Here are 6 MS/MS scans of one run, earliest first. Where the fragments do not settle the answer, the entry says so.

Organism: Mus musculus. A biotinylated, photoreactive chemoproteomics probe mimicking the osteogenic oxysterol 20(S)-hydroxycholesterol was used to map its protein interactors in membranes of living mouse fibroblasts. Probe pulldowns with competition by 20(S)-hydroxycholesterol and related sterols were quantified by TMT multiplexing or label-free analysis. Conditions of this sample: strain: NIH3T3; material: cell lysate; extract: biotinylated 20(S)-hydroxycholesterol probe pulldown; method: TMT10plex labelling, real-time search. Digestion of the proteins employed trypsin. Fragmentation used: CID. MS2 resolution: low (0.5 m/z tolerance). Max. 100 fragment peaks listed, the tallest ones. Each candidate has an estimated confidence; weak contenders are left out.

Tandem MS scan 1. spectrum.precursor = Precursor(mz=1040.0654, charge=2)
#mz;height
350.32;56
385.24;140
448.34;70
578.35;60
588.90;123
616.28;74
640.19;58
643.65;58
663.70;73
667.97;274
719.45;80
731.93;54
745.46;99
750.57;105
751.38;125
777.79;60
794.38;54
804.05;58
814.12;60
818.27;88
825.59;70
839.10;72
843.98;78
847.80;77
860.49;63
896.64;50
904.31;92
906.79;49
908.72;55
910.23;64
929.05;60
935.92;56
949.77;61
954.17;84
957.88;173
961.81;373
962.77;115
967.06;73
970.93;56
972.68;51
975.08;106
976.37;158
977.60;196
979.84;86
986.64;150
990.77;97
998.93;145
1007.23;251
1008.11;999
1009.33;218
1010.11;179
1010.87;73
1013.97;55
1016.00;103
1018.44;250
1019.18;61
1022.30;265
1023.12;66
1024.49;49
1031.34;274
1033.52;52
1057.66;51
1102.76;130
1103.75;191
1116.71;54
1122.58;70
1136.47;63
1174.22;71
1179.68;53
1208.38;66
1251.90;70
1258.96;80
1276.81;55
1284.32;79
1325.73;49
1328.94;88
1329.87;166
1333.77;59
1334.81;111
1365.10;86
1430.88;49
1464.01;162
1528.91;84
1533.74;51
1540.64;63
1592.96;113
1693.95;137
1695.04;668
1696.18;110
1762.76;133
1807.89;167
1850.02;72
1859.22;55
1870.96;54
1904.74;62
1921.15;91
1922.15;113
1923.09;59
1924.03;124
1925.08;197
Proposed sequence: [+229.1629]-SGLEEK[+229.1629]PESYDIPR picked at isotope +1
Estimated confidence: favoured, 65%
Interpreted peaks: y3 +IPR at 385.24, y6 +SYD at 750.57, y8 +PE at 976.37, y9 +K[+229.1629] at 1333.77, y10++ +E at 731.93, b4 at 616.28, b5 +E at 745.46, b6 +K[+229.1629] at 1102.76, b8 +PE at 1328.94, b11 +SYD at 1693.95

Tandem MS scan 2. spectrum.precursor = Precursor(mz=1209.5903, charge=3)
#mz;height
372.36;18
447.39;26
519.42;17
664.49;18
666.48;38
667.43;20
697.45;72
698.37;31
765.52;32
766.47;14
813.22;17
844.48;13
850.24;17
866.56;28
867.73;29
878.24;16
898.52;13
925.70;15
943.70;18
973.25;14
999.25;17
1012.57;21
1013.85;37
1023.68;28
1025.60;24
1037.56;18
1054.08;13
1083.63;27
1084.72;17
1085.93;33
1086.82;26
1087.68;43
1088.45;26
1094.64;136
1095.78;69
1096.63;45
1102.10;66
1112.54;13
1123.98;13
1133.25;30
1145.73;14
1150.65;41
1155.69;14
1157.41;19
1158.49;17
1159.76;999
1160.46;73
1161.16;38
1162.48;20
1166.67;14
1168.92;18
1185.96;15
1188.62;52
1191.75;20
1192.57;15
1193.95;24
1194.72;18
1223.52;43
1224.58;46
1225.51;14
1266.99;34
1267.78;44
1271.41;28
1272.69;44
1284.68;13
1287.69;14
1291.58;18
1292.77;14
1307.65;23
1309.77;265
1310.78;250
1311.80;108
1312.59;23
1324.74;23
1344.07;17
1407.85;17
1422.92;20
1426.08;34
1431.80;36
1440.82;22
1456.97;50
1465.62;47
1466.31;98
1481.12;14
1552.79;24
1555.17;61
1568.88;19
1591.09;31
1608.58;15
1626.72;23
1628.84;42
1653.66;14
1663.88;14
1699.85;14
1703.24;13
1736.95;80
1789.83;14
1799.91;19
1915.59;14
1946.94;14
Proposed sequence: [+229.1629]-AAFFVTLDESEQ[+0.9840]GYREEDPEASIDSYAK[+229.1629]
Estimated confidence: favoured, 65%
Interpreted peaks: y2 +AK[+229.1629] at 447.39, y4 +SY at 697.45, y7 +SID at 1012.57, y8 +A at 1083.63, y10 +PE at 1309.77, y21++ at 1324.74, y23++ +TL at 1431.80, b4 at 666.48, b5 +V at 765.52, b6 +T at 866.56, b17++ at 1102.10, b18++ +D at 1159.76, b20++ +PE at 1272.69, b8 or y17++ at 1094.64, b4 M+1 at 667.43, y4 M+1 at 698.37, b5 M+1 at 766.47, y8 M+1 at 1084.72

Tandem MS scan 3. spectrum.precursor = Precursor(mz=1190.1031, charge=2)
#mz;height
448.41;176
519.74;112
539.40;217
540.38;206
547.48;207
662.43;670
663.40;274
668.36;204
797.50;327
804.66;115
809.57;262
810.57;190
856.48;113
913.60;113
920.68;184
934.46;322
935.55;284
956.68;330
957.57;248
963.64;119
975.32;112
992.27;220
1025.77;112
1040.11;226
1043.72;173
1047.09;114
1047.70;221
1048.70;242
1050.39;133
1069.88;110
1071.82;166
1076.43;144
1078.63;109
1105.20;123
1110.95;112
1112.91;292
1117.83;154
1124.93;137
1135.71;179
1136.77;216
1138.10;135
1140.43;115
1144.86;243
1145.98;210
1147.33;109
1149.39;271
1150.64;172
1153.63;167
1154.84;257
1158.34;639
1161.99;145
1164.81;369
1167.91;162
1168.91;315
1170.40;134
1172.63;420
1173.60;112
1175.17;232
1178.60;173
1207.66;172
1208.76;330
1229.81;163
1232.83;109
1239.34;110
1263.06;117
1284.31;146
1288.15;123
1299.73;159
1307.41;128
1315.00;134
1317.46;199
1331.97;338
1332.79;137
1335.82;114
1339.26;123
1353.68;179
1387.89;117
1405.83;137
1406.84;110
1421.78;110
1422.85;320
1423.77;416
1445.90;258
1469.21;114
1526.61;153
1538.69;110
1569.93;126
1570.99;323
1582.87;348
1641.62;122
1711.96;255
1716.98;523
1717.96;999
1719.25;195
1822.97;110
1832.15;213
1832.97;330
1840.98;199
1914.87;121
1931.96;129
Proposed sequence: [+229.1629]-AFVDFFSQ[+0.9840]C[+57.0215]LHEEYK[+229.1629]
Estimated confidence: favoured, 75%
Lower-ranked matches: [+229.1629]-AFVDFFSQC[+57.0215]LHEEYK[+229.1629] picked at isotope +1 (outside chance, 15%)
Either deamidation, or the instrument picked a heavier isotope.
Interpreted peaks for the first candidate: y2 +YK[+229.1629] at 539.40, y3 +E at 668.36, y4 +E at 797.50, y5 +H at 934.46, y6 +L at 1047.70, y7 +C[+57.0215] at 1207.66, y9 +SQ[+0.9840] at 1423.77, y10 +F at 1570.99, y11 +F at 1717.96, y12 +D at 1832.97, y13 +V at 1931.96, y14++ +F at 1040.11, b2 +[+229.1629]-AF at 448.41, b3 +V at 547.48, b4 +D at 662.43, b5 +F at 809.57, b6 +F at 956.68, b7 +S at 1043.72, b8 +Q[+0.9840] at 1172.63, b10 +C[+57.0215]L at 1445.90, b11 +H at 1582.87, b12 +E at 1711.96, b13 +E at 1840.98, y9-H2O at 1405.83, b13-H2O at 1822.97, b4 M+1 at 663.40, b6 M+1 at 957.57, b8 M+1 at 1173.60, y9-H2O M+1 at 1406.84

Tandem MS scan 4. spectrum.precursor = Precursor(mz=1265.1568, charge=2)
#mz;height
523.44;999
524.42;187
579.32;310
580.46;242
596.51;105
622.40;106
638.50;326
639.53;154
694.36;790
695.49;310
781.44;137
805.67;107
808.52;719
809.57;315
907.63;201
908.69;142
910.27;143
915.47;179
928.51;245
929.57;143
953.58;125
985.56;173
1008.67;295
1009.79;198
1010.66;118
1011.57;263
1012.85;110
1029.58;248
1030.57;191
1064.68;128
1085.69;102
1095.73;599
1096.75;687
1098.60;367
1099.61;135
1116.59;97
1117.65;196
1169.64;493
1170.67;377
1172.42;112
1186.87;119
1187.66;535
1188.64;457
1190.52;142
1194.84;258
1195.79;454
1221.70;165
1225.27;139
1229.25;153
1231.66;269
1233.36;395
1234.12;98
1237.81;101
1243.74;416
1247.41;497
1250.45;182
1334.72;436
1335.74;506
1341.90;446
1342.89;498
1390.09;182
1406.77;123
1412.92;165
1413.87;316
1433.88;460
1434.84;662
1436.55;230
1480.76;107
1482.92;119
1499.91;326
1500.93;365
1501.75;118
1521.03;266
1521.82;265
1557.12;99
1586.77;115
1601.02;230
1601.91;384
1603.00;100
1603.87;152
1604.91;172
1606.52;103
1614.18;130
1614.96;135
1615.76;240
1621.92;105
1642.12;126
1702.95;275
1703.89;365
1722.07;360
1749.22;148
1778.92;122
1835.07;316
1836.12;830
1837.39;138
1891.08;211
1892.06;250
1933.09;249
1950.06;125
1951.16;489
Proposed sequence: [+229.1629]-YADDSFTSAFVSTVGIDFK[+229.1629] picked at isotope +1
Estimated confidence: secure, 99%
Interpreted peaks: y2 +FK[+229.1629] at 523.44, y3 +D at 638.50, y5 +GI at 808.52, y6 +V at 907.63, y7 +T at 1008.67, y8 +S at 1095.73, y9 +V at 1194.84, y10 +F at 1341.90, y11 +A at 1412.92, y12 +S at 1499.91, y13 +T at 1601.02, y15 +SF at 1835.07, y16 +D at 1950.06, b3 +[+229.1629]-YAD at 579.32, b4 +D at 694.36, b5 +S at 781.44, b6 +F at 928.51, b7 +T at 1029.58, b8 +S at 1116.59, b9 +A at 1187.66, b10 +F at 1334.72, b11 +V at 1433.88, b13 +ST at 1621.92, b16 +VGI at 1891.08, y12-NH3 at 1482.92, y16-NH3 at 1933.09, b7-H2O at 1011.57, b8-H2O at 1098.60, b9-H2O at 1169.64, b13-H2O at 1603.87, b14-H2O at 1702.95, y2 M+1 at 524.42, y3 M+1 at 639.53, b4 M+1 at 695.49, y5 M+1 at 809.57, y6 M+1 at 908.69, b6 M+1 at 929.57, y7 M+1 at 1009.79, b7 M+1 at 1030.57, b8-H2O M+1 at 1099.61, b9-H2O M+1 at 1170.67, b9 M+1 at 1188.64, y12 M+1 at 1500.93, b16 M+1 at 1892.06

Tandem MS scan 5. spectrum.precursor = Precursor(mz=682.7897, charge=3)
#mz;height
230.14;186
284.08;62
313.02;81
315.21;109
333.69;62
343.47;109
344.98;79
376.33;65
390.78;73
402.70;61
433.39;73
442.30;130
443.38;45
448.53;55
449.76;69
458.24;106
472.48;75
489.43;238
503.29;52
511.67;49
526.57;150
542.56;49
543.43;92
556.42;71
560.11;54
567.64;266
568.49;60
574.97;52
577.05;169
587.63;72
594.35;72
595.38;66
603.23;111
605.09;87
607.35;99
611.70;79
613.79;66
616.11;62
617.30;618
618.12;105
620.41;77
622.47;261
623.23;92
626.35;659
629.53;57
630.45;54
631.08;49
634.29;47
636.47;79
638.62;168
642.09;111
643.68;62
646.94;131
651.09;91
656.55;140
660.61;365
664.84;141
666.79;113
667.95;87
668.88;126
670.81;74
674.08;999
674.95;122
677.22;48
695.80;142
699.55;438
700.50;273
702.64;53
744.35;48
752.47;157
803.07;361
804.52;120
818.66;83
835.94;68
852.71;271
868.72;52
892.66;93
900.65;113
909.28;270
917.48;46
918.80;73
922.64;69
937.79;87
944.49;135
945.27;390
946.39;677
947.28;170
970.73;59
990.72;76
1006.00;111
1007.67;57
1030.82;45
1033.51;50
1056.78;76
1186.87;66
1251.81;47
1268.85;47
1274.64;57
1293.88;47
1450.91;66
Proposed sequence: [+229.1629]-IVTLFWK[+229.1629]PLLK[+229.1629] picked at isotope +1
Estimated confidence: secure, 99%
Interpreted peaks: y1 +K[+229.1629] at 376.33, y2 +L at 489.43, y4 +PL at 699.55, y5 +K[+229.1629] at 1056.78, y7++ +FW at 695.80, y8++ +L at 752.47, b1 +[+229.1629]-I at 343.47, b2 +V at 442.30, b3 +T at 543.43, b4 +L at 656.55, b7++ +FWK[+229.1629] at 674.08, y2-NH3 at 472.48, b4-H2O at 638.62, a1 at 315.21, b2 M+1 at 443.38

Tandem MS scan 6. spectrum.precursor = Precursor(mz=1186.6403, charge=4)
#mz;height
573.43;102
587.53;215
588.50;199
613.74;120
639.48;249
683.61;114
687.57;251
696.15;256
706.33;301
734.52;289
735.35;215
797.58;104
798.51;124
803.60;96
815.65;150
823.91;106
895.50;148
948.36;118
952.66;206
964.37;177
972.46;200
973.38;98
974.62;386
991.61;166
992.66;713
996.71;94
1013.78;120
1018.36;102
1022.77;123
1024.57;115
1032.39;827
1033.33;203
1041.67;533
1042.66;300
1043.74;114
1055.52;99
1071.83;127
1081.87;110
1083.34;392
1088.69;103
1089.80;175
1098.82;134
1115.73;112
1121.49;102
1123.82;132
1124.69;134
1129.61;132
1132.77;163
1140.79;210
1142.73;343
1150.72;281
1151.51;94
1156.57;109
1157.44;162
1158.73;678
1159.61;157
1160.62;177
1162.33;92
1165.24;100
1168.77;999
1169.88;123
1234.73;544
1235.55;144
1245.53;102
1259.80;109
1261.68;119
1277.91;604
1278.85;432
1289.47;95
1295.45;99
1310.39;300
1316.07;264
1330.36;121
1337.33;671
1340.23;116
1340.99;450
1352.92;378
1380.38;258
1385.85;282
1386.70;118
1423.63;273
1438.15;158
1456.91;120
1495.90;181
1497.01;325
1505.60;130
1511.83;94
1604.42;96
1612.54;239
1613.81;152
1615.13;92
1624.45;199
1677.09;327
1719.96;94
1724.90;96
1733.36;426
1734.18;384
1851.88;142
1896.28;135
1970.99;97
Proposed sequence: [+229.1629]-ENNFPPLPPFLPLK[+229.1629]PC[+57.0215]FYQ[+0.9840]DFSDEIPVEHQVLVK[+229.1629] picked at isotope +1
Estimated confidence: uncertain, 40%
Lower-ranked matches: [+229.1629]-ENNFPPLPPFLPLK[+229.1629]PC[+57.0215]FYQDFSDEIPVEHQVLVK[+229.1629] picked at isotope +2 (outside chance, 25%); [+229.1629]-ENN[+0.9840]FPPLPPFLPLK[+229.1629]PC[+57.0215]FYQDFSDEIPVEHQVLVK[+229.1629] picked at isotope +1 (outside chance, 10%); [+229.1629]-EN[+0.9840]NFPPLPPFLPLK[+229.1629]PC[+57.0215]FYQDFSDEIPVEHQVLVK[+229.1629] picked at isotope +1 (outside chance, 10%)
Either deamidation, or the instrument picked a heavier isotope.
Interpreted peaks for the first candidate: y4 at 687.57, y5 +Q at 815.65, y6 +H at 952.66, y7 +E at 1081.87, y9 +PV at 1277.91, y10++ +I at 696.15, y15++ at 992.66, y20++ at 1340.99, y23++ +PLK[+229.1629] at 1624.45, y23+++ at 1083.34, y27++ at 1851.88, y30+++ +PPL at 1337.33, b3 +[+229.1629]-ENN at 587.53, b4 +F at 734.52, b7 +PPL at 1041.67, b11 at 1495.90, b14++ +PLK[+229.1629] at 1032.39, b18++ at 1316.07, b20++ +Q[+0.9840]D at 1438.15, b23++ +FSD at 1612.54, b24++ +E at 1677.09, b25++ +I at 1733.36, b28++ +PVE at 1896.28, b29+++ +H at 1310.39, b30+++ +Q at 1352.92, y9-H2O at 1259.80, b7-NH3 at 1024.57, b7 M+1 at 1042.66, y9 M+1 at 1278.85